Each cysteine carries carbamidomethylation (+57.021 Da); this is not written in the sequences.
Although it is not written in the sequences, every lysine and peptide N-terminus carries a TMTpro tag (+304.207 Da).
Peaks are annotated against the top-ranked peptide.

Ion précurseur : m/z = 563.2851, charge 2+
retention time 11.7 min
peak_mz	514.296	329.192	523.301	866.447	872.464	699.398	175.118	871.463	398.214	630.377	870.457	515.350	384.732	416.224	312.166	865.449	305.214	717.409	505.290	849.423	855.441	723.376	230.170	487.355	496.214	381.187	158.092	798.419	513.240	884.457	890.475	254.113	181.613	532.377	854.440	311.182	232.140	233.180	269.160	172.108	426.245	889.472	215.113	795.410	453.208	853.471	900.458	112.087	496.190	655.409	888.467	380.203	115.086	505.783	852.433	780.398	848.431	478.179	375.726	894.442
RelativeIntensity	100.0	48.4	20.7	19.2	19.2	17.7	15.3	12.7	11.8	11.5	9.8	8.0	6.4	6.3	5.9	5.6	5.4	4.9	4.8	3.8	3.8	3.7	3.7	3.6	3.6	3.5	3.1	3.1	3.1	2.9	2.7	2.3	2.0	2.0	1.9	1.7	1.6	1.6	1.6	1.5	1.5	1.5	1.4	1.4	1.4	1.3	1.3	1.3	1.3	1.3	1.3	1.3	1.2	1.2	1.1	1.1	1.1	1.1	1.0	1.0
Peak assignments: 175.12 [y(1)], 232.14 [y(2)], 329.19 [y(3)], 496.19 [y(4)], 515.35 [b(2)], 630.38 [b(3)], 158.09 [y(1)-NH3], 215.11 [y(2)-NH3], 311.18 [y(3)-H2O], 312.17 [y(3)-NH3], 398.21 [y(4)-H3PO4], 478.18 [y(4)-H2O], 513.24 [y(5)-H3PO4], 699.40 [b(4)-H3PO4], 853.47 [b(6)-H3PO4], 487.36 [a(2)], 514.30 [precursor-H3PO4++], 112.09 [immonium R-NH3], 305.21 [tag ion]
Best hit: PLDS(ph)PGR, leaning, 80%

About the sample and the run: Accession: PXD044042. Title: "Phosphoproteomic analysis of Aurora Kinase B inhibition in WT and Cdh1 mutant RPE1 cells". The sample was prepared from Homo sapiens. Experimental condition: strain: RPE1; material: cells; tmt mix: wild type and Cdh1 mutant, barasertib and untreated. Peptides were produced with trypsin as the protease. Precursors were fragmented using HCD; instrument: Orbitrap Eclipse.